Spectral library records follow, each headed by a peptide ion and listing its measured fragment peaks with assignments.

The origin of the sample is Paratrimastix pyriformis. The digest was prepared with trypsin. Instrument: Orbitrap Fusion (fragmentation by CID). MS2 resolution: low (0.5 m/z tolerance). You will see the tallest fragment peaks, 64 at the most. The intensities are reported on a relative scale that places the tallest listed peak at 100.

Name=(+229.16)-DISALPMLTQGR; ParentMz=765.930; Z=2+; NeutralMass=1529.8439
230.26,7%
343.38,4%
345.26,39% <b1>
376.38,8%
413.86,5%
430.27,12% <a2>
458.33,22% <b2>
527.20,6%
545.28,15% <b3>
574.45,4% <y5>
588.34,8% <a4>
598.31,5% <b4-H2O>
616.31,49% <b4>
620.40,6%
677.14,5%
678.81,4%
687.58,5% <y6-H2O>
688.45,7% <y6-NH3>
700.10,4%
701.37,16% <a5>
725.49,4%
729.52,100% <b5>
733.19,5%
742.94,18%
743.67,10%
744.37,10%
747.52,4%
748.31,6%
749.35,6%
750.85,5%
752.46,8%
754.15,12%
756.95,41% <prec-H2O²⁺>
785.35,13%
802.51,99% <y7>
810.26,5%
815.98,4%
825.24,4%
828.75,5%
830.45,6%
833.58,6%
838.43,4%
896.09,6%
899.66,4%
915.70,21% <y8>
916.89,5% <y8+i>
948.52,4%
957.64,12% <b7>
981.88,5%
982.89,4%
986.55,24% <y9>
1030.51,6%
1070.68,11% <b8>
1073.67,51% <y10>
1074.83,9% <y10+i>
1171.72,6% <b9>
1186.79,30% <y11>
1301.92,11%
1357.01,7%
1372.91,10%
1374.09,8%
1375.02,4%
1375.84,27%
1376.88,15%
Posterior probability: 0.99

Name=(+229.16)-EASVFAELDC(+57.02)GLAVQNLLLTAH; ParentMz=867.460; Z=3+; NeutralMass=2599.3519
328.20,28% <y3>
329.31,5%
441.35,32% <y4>
482.22,10% <b7²⁺>
517.43,5% <b3>
538.86,8% <b8²⁺>
554.30,7% <y5>
555.03,8%
596.49,6%
604.65,6%
616.37,15% <b4>
625.54,5% <y12²⁺>
658.49,5%
659.47,46%
667.95,8%
676.77,6%
690.11,5%
704.59,10%
705.34,33%
752.47,5% <b12-H2O²⁺>
761.56,52% <b12²⁺>
763.35,14%
781.34,25% <y7>
782.84,13%
787.89,7% <b13-H2O²⁺>
793.81,5%
797.22,86% <b13²⁺>
798.29,5%
807.04,6%
832.55,6%
834.51,13% <b6>
835.57,6% <b6+i>
840.57,5%
846.31,17% <b14²⁺>
847.01,30%
850.40,11%
856.07,6%
892.39,7% <y8-NH3>
909.54,33% <y8>
910.67,17%
963.39,10% <b7>
964.30,9%
965.04,5%
967.61,11% <b16²⁺>
969.93,5%
1008.57,36% <y9>
1009.65,17% <y9+i>
1024.01,44% <b17²⁺>
1024.70,75%
1026.01,9%
1076.68,16% <b8>
1079.76,42% <y10>
1081.06,100%
1082.25,8%
1137.08,23% <b19²⁺>
1137.84,69%
1188.13,12% <b20²⁺>
1191.70,9% <b9>
1192.67,8%
1214.82,6%
1408.68,6% <b11>
1410.00,6% <y13>
1522.83,6%
1692.80,9%
Posterior probability: 0.99

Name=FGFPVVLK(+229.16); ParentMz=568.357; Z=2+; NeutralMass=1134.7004
169.10,2%
197.17,5%
248.26,2%
290.21,3%
296.19,3%
307.28,3%
341.72,2%
344.25,5% <y4²⁺>
352.14,6% <b3>
355.64,9%
362.17,4%
367.26,2%
370.18,2%
376.29,36% <y1>
377.42,1% <y1+i>
381.63,1%
392.84,100% <y5²⁺>
393.66,3%
398.29,4%
401.18,2%
409.30,2%
412.37,16%
440.80,41%
449.15,3% <b4>
460.78,3%
466.27,20% <y6²⁺>
466.95,2%
468.74,1%
489.28,42% <y2>
490.24,3% <y2+i>
491.46,2%
494.76,3% <y7²⁺>
497.26,2%
500.29,3%
518.69,1%
520.36,3%
523.54,2%
530.52,2%
532.22,3%
548.36,18% <b5>
552.68,2%
556.38,2%
556.99,2%
559.42,6% <prec-H2O²⁺>
562.36,2%
579.21,2%
588.35,28% <y3>
619.21,5%
647.34,28% <b6>
648.52,2% <b6+i>
664.37,2%
687.45,7% <y4>
710.29,3%
726.32,2%
732.35,3%
760.37,19% <b7>
761.50,2% <b7+i>
783.67,4%
784.51,26% <y5>
785.74,2%
823.43,14%
824.43,5%
880.49,12%
881.37,4%
Posterior probability: 0.99

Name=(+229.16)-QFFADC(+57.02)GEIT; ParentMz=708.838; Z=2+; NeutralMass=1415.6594
233.19,4% <y2>
300.17,1%
347.14,2%
358.27,2%
403.83,1%
419.42,2%
460.18,1%
462.15,2%
482.71,2%
499.71,3%
505.25,4% <b2>
522.09,3%
528.37,3%
555.16,2%
575.17,1%
579.03,4% <y5>
583.79,3%
586.99,2%
592.79,53%
597.75,3%
616.86,2%
635.28,9% <b3-NH3>
640.45,4%
648.28,1%
649.31,100%
650.24,6%
651.28,2%
652.24,5% <b3>
669.31,1%
670.35,2%
675.98,3%
678.02,2%
680.26,1%
688.17,2%
690.80,2%
692.37,3%
694.23,5% <y6>
696.93,1%
699.79,18% <prec-H2O²⁺>
723.41,8% <b4>
765.24,2% <y7>
838.41,7% <b5>
858.38,1%
912.33,2%
940.16,1%
954.31,1%
998.53,7% <b6>
1013.81,2%
1055.53,2%
1059.41,1%
1183.95,1%
1184.63,47% <b8>
1185.51,4% <b8+i>
1186.39,2%
1187.58,1%
Posterior probability: 0.99

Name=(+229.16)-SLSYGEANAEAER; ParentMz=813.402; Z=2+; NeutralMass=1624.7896
317.27,19% <b1>
375.29,31% <y3>
376.35,14%
402.39,11% <a2>
430.27,21% <b2>
431.44,8% <b2+i>
499.17,9% <b3-H2O>
517.39,25% <b3>
518.42,11% <b3+i>
552.94,8%
561.97,27%
653.53,8%
663.16,8%
680.30,24% <b4>
681.27,13% <b4+i>
690.28,7%
716.79,9%
737.38,9% <b5>
738.24,8%
752.34,14%
760.34,41% <y7>
761.38,28%
775.32,10%
781.52,18%
782.32,7%
786.98,8%
789.47,7%
792.10,7%
792.87,9%
795.59,8%
796.31,10%
798.70,10%
799.31,7%
804.96,100%
866.36,35% <b6>
867.46,41%
937.35,14% <b7>
938.47,16%
946.39,23% <y9>
947.45,30%
1002.76,29%
1032.93,11%
1033.67,11%
1051.55,16% <b8>
1052.69,20%
1109.62,17% <y10>
1110.74,30%
1123.78,19%
1196.55,17% <y11>
1197.71,49%
1251.75,20% <b10>
1252.77,34%
1309.82,12% <y12>
1310.81,24%
1323.76,10%
1380.41,8%
1397.87,19%
1451.93,14%
1452.89,40%
1468.77,9%
1469.81,15%
1470.71,18%
1471.81,57%
1472.83,30%
Posterior probability: 0.99